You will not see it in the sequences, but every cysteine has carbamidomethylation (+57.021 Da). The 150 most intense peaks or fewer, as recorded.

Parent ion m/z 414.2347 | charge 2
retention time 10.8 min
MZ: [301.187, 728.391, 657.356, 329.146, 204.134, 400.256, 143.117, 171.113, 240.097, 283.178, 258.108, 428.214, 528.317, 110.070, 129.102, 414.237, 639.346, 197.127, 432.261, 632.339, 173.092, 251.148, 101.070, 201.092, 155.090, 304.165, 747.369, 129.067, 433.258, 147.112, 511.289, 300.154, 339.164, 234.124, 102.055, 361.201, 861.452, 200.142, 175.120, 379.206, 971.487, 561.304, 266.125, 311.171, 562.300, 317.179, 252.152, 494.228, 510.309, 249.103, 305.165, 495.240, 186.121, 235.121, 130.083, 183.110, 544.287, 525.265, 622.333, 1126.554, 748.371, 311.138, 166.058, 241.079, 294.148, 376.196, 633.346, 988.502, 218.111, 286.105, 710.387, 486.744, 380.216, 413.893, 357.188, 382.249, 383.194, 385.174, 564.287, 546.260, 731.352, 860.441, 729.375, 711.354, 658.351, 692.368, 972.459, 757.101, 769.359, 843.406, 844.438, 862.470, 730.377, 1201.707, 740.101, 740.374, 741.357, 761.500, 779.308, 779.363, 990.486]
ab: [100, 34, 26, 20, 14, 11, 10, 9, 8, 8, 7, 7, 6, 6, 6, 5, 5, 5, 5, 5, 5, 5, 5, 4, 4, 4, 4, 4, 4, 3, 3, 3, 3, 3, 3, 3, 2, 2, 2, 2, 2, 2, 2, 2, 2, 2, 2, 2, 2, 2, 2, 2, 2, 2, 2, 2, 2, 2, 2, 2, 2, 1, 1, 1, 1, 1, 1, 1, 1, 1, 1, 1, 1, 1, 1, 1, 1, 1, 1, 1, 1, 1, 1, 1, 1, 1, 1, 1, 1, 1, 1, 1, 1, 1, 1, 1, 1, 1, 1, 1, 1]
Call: VAEQVPGK (0.99)
Modifications: none
Elemental formula: C36H62N10O12
Theoretical neutral mass: 826.4549 Da
Mass error: -0.0 ppm
Share of listed intensity explained: 69%
Bonds covered: 7 of 7
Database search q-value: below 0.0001
Protein match: Semen coagulum protein (SVP200, A0A7M1IL81)
Position in protein: 607-614
Measured neutral mass: 826.455 Da
Peak identities:
101.070 imm. Q
102.055 imm. E
129.102 y1-H2O
143.117 a2
147.112 y1
171.113 b2
197.127 internal VP
204.134 y2
240.097 internal EQ-H2O
258.108 internal EQ
283.178 y3-H2O
300.154 b3
301.187 y3
329.146 internal AEQ
400.256 y4
414.237 precursor(2+)
428.214 b4
511.289 y5-NH3
528.317 y5
639.346 y6-H2O
657.356 y6
710.387 y7-H2O
728.391 y7

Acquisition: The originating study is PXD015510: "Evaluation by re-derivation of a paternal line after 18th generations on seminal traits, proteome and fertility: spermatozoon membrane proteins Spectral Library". Organism: Oryctolagus cuniculus cuniculus. Digested with trypsin. These spectra were measured on TripleTOF 5600.